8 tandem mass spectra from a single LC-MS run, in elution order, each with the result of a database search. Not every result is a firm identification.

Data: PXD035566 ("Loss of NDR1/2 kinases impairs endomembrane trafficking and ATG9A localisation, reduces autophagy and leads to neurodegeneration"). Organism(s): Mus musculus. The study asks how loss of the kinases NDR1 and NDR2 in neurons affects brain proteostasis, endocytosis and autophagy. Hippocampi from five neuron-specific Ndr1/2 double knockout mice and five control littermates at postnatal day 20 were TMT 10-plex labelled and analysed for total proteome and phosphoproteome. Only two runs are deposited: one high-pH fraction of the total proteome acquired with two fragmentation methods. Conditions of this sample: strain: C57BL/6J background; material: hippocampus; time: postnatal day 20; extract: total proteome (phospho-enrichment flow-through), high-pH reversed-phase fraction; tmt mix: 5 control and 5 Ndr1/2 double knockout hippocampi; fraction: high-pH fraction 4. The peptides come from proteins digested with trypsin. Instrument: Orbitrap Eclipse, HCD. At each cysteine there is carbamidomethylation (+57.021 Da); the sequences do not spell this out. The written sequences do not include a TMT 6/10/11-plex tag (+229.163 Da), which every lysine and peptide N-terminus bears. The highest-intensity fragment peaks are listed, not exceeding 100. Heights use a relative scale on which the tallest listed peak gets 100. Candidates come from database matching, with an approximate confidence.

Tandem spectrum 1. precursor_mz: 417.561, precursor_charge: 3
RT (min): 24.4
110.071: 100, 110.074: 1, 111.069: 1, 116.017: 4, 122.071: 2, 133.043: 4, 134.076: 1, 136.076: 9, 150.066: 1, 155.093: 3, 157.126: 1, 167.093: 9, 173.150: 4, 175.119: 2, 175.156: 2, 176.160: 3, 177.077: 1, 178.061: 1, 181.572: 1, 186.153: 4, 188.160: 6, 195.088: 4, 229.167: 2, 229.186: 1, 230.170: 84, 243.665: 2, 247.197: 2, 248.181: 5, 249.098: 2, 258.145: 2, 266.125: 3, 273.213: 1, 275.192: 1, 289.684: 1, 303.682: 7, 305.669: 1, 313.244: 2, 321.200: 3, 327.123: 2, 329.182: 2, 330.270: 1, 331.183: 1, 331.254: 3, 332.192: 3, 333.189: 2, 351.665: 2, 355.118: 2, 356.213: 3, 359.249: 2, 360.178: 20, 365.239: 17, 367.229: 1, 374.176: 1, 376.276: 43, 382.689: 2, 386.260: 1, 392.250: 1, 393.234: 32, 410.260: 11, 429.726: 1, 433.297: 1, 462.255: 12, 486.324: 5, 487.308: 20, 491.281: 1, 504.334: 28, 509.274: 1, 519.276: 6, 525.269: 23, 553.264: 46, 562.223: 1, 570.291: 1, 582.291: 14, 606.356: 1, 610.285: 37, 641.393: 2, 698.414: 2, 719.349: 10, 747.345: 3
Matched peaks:
175.119 y1
230.170 whole tag
374.176 y8-NH3^2+
382.689 y8^2+
487.308 b3
553.264 y5
610.285 y6
641.393 b5
698.414 b6
747.345 y8-NH3
Match: LSGPGGSGSFR
Probability: 60%
Also possible: anything else 40%
Measured neutral mass: 1249.661 Da

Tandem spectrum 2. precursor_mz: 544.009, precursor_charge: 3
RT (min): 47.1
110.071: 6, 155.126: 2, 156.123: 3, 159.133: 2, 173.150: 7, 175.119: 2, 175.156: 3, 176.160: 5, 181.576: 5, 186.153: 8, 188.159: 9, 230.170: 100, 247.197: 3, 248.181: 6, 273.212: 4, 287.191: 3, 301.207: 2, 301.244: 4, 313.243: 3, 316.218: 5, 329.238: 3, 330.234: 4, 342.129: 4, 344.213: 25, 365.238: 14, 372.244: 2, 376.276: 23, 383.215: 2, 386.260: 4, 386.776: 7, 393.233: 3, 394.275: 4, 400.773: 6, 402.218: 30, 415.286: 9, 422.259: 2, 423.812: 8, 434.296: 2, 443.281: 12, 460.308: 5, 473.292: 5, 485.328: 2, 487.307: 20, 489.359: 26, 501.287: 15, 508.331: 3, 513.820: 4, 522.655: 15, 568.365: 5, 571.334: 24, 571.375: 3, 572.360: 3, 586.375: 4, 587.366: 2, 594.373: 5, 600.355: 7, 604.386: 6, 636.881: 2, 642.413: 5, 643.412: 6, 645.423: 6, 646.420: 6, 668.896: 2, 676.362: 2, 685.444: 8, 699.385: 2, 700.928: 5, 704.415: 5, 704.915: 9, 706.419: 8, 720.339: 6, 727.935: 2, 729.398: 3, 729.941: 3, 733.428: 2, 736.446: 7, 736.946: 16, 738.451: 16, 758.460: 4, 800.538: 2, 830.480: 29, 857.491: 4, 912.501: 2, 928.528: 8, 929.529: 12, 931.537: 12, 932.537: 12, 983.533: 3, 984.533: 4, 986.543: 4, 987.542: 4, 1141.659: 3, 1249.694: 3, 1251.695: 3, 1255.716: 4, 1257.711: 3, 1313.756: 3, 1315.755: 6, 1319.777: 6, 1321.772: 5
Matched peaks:
230.170 whole tag
316.218 a1
342.129 internal PED
344.213 b1
376.276 y1
400.773 b3^2+
415.286 a2
443.281 b2
489.359 y2
513.820 b5^2+
571.334 b6^2+
586.375 y3-H2O
594.373 y6^2+
604.386 y3
699.385 internal KPED
733.428 y4
800.538 b3
830.480 y5
1141.659 b6
Match: NVKPEDIK
Probability: 99%
Molecular formula: C65[13C]12H131N14[15N]3O20; Share of listed intensity explained: 38%; Bond coverage: 7 of 7; Protein's organism: Mus musculus; Measured neutral mass: 1629.005 Da

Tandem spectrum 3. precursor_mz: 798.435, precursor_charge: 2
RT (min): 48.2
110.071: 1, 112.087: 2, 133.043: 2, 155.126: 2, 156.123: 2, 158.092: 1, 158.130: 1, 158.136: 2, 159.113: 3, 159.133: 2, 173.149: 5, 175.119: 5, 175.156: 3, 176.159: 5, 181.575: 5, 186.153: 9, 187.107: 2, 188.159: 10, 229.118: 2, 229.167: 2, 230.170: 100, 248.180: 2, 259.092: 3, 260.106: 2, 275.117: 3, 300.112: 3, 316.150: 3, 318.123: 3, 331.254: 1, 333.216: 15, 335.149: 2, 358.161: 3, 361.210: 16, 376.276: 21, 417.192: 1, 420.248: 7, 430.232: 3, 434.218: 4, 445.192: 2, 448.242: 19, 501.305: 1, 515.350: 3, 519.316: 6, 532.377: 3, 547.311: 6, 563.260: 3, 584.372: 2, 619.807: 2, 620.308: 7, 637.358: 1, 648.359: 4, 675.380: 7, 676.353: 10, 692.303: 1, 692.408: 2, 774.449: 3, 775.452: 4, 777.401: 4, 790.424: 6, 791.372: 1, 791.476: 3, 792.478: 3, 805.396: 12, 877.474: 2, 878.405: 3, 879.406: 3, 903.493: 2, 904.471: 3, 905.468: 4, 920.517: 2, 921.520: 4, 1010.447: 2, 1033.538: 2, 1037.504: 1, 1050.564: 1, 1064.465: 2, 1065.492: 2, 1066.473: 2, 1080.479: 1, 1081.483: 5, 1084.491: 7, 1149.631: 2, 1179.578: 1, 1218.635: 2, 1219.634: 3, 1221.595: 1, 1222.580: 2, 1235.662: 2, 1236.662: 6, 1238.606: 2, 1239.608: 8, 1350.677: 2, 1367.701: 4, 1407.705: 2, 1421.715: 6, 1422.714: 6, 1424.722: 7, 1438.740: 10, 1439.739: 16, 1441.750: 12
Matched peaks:
112.087 imm(R-NH3)
133.043 imm(C(cam))
230.170 whole tag
316.150 internal SVE
333.216 a1
358.161 internal VEE
361.210 b1
376.276 y1
420.248 a2
430.232 b2-H2O
445.192 internal SVEE
448.242 b2
515.350 y2-NH3
519.316 a3
532.377 y2
547.311 b3
648.359 a4
675.380 y3-NH3
676.353 b4
692.408 y3
774.449 y4-NH3
777.401 a5
791.476 y4
805.396 b5
903.493 y5-NH3
904.471 b6
920.517 y5
1218.635 y8-NH3
1235.662 y8
Match: MSVEEVCRK
Probability: 99%
Molecular formula: C61[13C]8H120N16[15N]2O20S2; Share of listed intensity explained: 52%; Bond coverage: 8 of 8; Protein's organism: Mus musculus; Measured neutral mass: 1594.855 Da

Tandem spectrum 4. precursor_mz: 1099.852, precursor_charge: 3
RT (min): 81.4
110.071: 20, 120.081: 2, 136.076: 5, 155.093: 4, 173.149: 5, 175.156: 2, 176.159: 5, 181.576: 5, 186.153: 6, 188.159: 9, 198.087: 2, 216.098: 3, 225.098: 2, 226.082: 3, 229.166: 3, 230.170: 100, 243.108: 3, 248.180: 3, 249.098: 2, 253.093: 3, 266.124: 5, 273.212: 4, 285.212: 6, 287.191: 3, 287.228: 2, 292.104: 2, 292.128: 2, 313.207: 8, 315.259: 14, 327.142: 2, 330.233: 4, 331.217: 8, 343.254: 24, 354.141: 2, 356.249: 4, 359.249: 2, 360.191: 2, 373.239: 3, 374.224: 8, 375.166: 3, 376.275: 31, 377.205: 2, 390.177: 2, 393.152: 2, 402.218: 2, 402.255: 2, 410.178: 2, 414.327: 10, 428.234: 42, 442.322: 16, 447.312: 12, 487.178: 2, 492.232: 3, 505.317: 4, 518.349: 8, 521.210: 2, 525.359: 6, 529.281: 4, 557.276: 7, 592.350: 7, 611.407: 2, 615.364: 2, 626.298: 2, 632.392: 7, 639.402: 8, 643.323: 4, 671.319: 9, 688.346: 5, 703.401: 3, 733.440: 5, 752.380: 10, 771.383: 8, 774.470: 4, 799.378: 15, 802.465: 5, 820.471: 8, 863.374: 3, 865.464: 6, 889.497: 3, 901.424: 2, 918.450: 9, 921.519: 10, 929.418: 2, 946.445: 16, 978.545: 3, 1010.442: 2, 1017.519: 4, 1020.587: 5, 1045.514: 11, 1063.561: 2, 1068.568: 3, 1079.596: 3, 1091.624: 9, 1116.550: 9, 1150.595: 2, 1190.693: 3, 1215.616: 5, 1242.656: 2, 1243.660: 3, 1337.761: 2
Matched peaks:
110.071 imm(H)
136.076 imm(Y)
230.170 whole tag
315.259 a1
343.254 b1
359.249 y1-NH3
376.275 y1
414.327 a2
442.322 b2
505.317 y2
525.359 b3-CH4SO
592.350 y3
639.402 b4-CH4SO
703.401 b4
752.380 y4
802.465 b5-CH4SO
865.464 y5
889.497 b6-CH4SO
978.545 y6
1063.561 b8-CH4SO
1079.596 y7
1150.595 b9-CH4SO
1242.656 y8
1243.660 y8 iso1
Match: LVM[Oxidation]NYSSSSQEM[Oxidation]GDHQYTIICSEK
Probability: 90%
Molecular formula: C133[13C]8H223N33[15N]2O49S3; Share of listed intensity explained: 43%; Bond coverage: 11 of 23; Protein's organism: Mus musculus; Measured neutral mass: 3296.534 Da

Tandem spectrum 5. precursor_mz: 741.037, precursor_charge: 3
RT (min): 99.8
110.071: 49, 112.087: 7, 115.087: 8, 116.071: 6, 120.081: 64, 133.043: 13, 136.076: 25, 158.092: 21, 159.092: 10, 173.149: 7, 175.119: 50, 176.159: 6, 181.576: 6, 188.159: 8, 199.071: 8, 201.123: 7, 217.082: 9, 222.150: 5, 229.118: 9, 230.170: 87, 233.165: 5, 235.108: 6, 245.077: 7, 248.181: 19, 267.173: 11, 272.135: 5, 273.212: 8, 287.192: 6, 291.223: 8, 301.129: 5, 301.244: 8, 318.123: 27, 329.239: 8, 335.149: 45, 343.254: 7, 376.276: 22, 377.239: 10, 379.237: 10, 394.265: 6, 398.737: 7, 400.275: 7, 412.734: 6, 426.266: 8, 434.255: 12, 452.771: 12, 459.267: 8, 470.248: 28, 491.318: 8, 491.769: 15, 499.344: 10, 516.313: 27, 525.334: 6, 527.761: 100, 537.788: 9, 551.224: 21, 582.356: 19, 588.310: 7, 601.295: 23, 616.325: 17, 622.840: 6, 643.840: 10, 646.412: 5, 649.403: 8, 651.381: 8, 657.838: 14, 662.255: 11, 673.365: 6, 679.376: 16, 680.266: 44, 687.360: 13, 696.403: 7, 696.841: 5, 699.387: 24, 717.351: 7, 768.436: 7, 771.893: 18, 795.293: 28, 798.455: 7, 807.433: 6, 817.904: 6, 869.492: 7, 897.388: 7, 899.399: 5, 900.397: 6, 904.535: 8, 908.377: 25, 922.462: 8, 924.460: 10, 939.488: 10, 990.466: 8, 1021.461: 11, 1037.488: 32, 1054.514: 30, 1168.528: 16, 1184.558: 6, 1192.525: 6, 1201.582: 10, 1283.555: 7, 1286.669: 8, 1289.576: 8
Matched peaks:
112.087 imm(R-NH3)
120.081 imm(F)
133.043 imm(C(cam))
158.092 y1-NH3
159.092 imm(W)
175.119 y1
222.150 b2^2+
230.170 whole tag
272.135 y2-NH3
287.192 b1
426.266 b2-NH3
459.267 y4
525.334 b3-NH3
582.356 b4-NH3
588.310 y5
616.325 b9^2+
717.351 y6
768.436 b5-NH3
990.466 y8
1192.525 y10
1289.576 y11
Match: GRVGWFPSDCLEEVANR
Probability: 99%
Molecular formula: C94[13C]4H150N27[15N]O29S; Share of listed intensity explained: 25%; Bond coverage: 9 of 16; Protein's organism: Mus musculus; Measured neutral mass: 2220.089 Da
Further peaks fit a co-eluting peptide: FRYQDDFLLDESECR, 3+, precursor 741.35. Ions: y2 335.149, y4 551.224, y5 680.266, b3 696.403, y6 795.293, y7 908.377, b5 939.488, y8 1021.461, b6 1054.514, y9 1168.528, b7 1201.582, y10 1283.555

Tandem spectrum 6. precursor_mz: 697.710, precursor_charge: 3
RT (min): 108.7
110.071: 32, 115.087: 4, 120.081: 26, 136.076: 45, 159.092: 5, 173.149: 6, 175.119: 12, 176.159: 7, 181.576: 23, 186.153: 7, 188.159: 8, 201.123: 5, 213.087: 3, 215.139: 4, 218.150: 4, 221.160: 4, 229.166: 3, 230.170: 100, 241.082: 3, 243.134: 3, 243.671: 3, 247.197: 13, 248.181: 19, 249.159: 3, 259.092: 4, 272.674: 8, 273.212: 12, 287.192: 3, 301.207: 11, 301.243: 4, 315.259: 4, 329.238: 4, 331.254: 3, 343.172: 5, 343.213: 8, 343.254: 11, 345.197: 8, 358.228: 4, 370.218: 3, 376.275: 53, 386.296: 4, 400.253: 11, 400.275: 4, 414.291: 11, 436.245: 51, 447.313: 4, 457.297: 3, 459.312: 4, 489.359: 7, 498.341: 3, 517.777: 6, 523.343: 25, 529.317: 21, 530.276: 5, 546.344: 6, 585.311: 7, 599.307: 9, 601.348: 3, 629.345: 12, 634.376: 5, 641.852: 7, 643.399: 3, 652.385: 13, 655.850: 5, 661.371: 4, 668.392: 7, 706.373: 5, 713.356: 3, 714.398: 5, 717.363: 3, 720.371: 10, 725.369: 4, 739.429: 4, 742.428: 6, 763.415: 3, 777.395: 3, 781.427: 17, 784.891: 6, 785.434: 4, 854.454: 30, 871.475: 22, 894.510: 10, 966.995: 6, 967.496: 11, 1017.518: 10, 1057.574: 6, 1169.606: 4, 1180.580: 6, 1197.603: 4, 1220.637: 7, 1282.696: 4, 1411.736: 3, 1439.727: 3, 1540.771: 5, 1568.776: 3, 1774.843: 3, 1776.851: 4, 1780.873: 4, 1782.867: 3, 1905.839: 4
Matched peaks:
120.081 imm(F)
136.076 imm(Y)
215.139 internal LE-CO
230.170 whole tag
241.082 internal EE-H2O
243.134 internal LE
259.092 internal EE
273.212 a1
301.207 b1
343.172 internal DRA
343.213 b4^2+
370.218 b5-NH3^2+
376.275 y1
386.296 a2
414.291 b2
436.245 b6^2+
517.777 b7^2+
523.343 y2
529.317 b3
599.307 b8^2+
634.376 y3-H2O
652.385 y3
655.850 b9^2+
668.392 b4-NH3
720.371 b10^2+
739.429 b5-NH3
763.415 y4-H2O
781.427 y4
784.891 b11^2+
854.454 b6-NH3
871.475 b6
894.510 y5
1017.518 b7-NH3
1057.574 y6
1169.606 a8
1180.580 b8-NH3
1197.603 b8
1220.637 y7
1411.736 a10
1439.727 b10
1568.776 b11
Match: AIDRADYYLEEFK
Probability: 99%
Molecular formula: C91[13C]8H149N19[15N]2O28; Share of listed intensity explained: 61%; Bond coverage: 11 of 12; Protein's organism: Mus musculus; Measured neutral mass: 2090.108 Da

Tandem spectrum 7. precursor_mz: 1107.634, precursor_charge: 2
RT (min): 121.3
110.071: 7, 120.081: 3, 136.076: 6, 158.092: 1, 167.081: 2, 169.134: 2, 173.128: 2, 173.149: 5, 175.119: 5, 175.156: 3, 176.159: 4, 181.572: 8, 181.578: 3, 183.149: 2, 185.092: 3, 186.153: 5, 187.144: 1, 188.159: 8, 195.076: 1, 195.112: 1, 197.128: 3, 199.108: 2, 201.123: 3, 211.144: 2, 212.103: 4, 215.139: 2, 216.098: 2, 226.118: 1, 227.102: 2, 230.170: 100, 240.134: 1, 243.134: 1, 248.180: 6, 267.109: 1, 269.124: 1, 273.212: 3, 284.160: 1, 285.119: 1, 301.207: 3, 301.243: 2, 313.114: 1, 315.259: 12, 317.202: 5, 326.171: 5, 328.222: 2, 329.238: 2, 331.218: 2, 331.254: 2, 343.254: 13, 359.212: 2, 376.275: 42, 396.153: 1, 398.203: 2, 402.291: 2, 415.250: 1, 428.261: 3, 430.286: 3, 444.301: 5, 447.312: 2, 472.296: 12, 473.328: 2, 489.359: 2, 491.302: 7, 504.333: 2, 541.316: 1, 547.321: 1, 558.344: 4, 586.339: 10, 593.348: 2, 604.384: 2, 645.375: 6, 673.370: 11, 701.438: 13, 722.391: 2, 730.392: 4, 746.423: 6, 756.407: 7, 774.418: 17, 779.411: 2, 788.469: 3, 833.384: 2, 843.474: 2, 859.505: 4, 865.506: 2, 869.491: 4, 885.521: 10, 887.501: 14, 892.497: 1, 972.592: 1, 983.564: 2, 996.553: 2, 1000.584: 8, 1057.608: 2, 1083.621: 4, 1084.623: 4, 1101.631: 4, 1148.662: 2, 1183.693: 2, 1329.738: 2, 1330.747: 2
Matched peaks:
167.081 internal PS-H2O
173.128 internal TV-CO
183.149 internal PL-CO
185.092 internal PS
187.144 internal TL-CO
197.128 internal TL-H2O
199.108 internal EP-CO
201.123 internal TV
211.144 internal PL
215.139 internal TL
227.102 internal EP
230.170 whole tag
315.259 a1
326.171 internal VEP
328.222 internal TLL
343.254 b1
376.275 y1
444.301 a2
472.296 b2
491.302 y2
558.344 a3
586.339 b3
604.384 y3
645.375 a4
673.370 b4
701.438 y4
746.423 a5
756.407 b5-H2O
774.418 b5
788.469 y5
859.505 a6
869.491 b6-H2O
885.521 y6
887.501 b6
972.592 a7
983.564 b7-NH3
996.553 y7-H2O
1000.584 b7
1083.621 b8-H2O
1084.623 b8-H2O iso1
1101.631 b8
1329.738 b10
1330.747 b10 iso1
Match: LENSTLLTVEPSPLDK
Probability: 99%
Molecular formula: C93[13C]8H170N20[15N]2O32; Share of listed intensity explained: 71%; Bond coverage: 14 of 15; Protein's organism: Mus musculus; Measured neutral mass: 2213.253 Da

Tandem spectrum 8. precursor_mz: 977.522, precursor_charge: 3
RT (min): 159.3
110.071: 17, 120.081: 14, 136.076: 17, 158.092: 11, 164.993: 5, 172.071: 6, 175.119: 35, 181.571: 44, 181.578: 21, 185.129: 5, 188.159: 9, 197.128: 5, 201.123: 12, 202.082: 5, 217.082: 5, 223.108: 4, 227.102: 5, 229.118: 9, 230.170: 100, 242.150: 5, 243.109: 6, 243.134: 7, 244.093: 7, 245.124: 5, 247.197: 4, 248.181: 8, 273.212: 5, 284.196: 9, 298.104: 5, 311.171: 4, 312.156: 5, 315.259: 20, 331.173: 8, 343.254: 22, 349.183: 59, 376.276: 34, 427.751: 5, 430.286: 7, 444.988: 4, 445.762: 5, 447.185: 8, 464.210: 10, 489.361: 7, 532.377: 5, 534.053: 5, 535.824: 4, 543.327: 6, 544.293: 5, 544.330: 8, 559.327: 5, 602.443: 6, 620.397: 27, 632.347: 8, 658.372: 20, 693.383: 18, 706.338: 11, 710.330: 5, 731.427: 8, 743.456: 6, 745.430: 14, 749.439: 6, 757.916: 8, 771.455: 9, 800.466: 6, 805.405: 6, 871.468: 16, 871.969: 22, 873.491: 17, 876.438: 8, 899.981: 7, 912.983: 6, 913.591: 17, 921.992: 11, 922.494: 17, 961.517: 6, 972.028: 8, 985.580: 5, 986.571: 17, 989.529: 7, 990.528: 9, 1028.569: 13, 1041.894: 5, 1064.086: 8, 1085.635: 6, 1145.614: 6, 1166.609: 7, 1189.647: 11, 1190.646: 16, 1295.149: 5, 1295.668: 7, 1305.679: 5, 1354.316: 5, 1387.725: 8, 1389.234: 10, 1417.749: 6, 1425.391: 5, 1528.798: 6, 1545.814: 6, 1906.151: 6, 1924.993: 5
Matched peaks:
158.092 y1-NH3
175.119 y1
230.170 whole tag
245.124 y2-NH3
284.196 internal VLA
315.259 a1
331.173 y3-H2O
343.254 b1
349.183 y3
430.286 b2
447.185 y4-NH3
464.210 y4
544.330 b3
658.372 b4
693.383 b10^2+
706.338 y6
743.456 a5
771.455 b5
805.405 y7
871.468 b13^2+
871.969 b13^2+ iso1
876.438 y8
912.983 b14-H2O^2+
921.992 b14^2+
922.494 b14^2+ iso1
985.580 b7
989.529 y9
990.528 y9 iso1
1189.647 y11
1190.646 y11 iso1
1417.749 y13
1528.798 y14-NH3
1545.814 y14
Match: ISNNITLREDQLDTVLAVLEDSSR
Probability: 99%
Molecular formula: C121[13C]4H213N34[15N]O45; Share of listed intensity explained: 47%; Bond coverage: 17 of 23; Protein's organism: Mus musculus; Measured neutral mass: 2929.544 Da